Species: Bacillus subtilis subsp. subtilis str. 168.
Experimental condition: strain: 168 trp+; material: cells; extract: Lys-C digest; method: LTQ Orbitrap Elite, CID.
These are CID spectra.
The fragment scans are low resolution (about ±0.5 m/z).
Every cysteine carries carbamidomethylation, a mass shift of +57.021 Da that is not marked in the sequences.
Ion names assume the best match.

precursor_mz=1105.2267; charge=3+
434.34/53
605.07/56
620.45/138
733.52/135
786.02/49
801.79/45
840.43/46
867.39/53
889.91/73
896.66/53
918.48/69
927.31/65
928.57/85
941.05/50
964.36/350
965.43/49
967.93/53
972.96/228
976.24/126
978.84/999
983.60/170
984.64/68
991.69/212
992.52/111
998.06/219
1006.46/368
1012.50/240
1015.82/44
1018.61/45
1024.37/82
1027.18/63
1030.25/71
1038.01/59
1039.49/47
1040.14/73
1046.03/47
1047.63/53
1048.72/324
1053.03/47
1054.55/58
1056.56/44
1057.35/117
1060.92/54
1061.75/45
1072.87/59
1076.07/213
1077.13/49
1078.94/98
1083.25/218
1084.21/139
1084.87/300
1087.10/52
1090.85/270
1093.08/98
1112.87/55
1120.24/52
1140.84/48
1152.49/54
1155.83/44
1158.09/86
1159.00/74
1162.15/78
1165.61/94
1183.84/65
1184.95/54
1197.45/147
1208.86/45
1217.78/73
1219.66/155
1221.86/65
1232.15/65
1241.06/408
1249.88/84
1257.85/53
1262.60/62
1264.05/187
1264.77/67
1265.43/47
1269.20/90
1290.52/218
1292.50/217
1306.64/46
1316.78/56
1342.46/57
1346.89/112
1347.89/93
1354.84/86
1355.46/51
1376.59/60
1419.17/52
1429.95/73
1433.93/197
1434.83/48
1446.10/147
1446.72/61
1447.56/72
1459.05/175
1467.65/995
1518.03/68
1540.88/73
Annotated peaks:
* 1467.65 = y26++
* 1241.06 = y22++
* 1048.72 = y18++
* 991.69 = b9
* 1433.93 = y13
* 1459.05 = y26-H2O++
* 983.60 = y9
* 620.45 = y6
* 733.52 = y7
* 1057.35 = b18-H2O++
* 1346.89 = y12
* 992.52 = b9 iso1
* 1540.88 = b27++
* 1217.78 = b11
* 1183.84 = y11
* 1184.95 = y11 iso1
* 434.34 = y4
* 896.66 = y8
* 1355.46 = y24++
* 1434.83 = y13 iso1
Best hit: DYTPQEVSAIILEHLK[+43.0058]SYAESYLGETVSK (85%)
Mods: carbamylation on K16
Formula: C148H229N35O51
Theoretical neutral mass: 3312.6402 Da
Precursor mass error: +5.5 ppm
Matched intensity: 29%
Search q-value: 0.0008
Species: Bacillus subtilis
Neutral mass: 3312.658 Da
Stretches of unproven order: D1-T3, P4-Q5, E6-V7, S8-A9, L12-K16, A19-E20, G24-E25, T26-V27, S28-K29